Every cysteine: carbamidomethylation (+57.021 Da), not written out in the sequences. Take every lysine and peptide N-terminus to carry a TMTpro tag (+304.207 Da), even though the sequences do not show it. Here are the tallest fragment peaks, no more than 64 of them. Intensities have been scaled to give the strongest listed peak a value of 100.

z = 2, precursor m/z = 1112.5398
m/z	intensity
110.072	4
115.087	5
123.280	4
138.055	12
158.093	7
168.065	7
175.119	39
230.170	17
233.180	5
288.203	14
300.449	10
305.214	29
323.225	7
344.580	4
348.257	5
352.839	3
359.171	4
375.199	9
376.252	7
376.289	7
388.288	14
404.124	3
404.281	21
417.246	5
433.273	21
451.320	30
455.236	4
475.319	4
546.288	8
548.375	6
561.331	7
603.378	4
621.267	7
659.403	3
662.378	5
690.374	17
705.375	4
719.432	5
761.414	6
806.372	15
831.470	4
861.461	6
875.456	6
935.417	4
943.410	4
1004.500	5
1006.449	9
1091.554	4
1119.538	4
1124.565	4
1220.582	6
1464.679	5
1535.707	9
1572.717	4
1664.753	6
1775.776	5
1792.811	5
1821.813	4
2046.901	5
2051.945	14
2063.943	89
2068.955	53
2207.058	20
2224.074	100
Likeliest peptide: QQEANETLAEMEEELR - secure, 99%
Modifications: only the fixed ones | Chemical formula: C85[13C]7H151N23[15N]2O36S | Error: +0.0 ppm | Share of listed intensity explained: 40% | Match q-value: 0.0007 | Protein match: Vesicle transport through interaction with t-SNAREs homolog 1B (VTI1B, Q9UEU0) | Residues: 52-67 | Protein's organism: Homo sapiens | Neutral mass: 2223.065 Da
Matched peaks:
110.072	4	?
115.087	5	?
123.280	4	?
138.055	12	?
158.093	7	y1-NH3
168.065	7	?
175.119	39	y1
230.170	17	?
233.180	5	?
288.203	14	y2
300.449	10	?
305.214	29	intact tag
323.225	7	?
344.580	4	?
348.257	5	?
352.839	3	?
359.171	4	?
375.199	9	?
376.252	7	?
376.289	7	?
388.288	14	?
404.124	3	?
404.281	21	?
417.246	5	y3
433.273	21	b1
451.320	30	?
455.236	4	?
475.319	4	?
546.288	8	y4
548.375	6	?
561.331	7	b2
603.378	4	?
621.267	7	?
659.403	3	?
662.378	5	a3
690.374	17	b3
705.375	4	?
719.432	5	?
761.414	6	b4
806.372	15	y6
831.470	4	?
861.461	6	?
875.456	6	b5
935.417	4	y7
943.410	4	?
1004.500	5	b6
1006.449	9	y8
1091.554	4	?
1119.538	4	y9
1124.565	4	?
1220.582	6	y10
1464.679	5	?
1535.707	9	?
1572.717	4	?
1664.753	6	?
1775.776	5	?
1792.811	5	?
1821.813	4	?
2046.901	5	?
2051.945	14	?
2063.943	89	?
2068.955	53	?
2207.058	20	?
2224.074	100	parent

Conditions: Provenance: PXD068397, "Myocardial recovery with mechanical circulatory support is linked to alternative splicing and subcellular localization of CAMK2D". The sample was sourced from Homo sapiens. Digestion enzyme: trypsin. Measurements were performed with Q Exactive HF-X as the instrument. Fragments with a clear isotope pattern were recalculated as singly charged ions.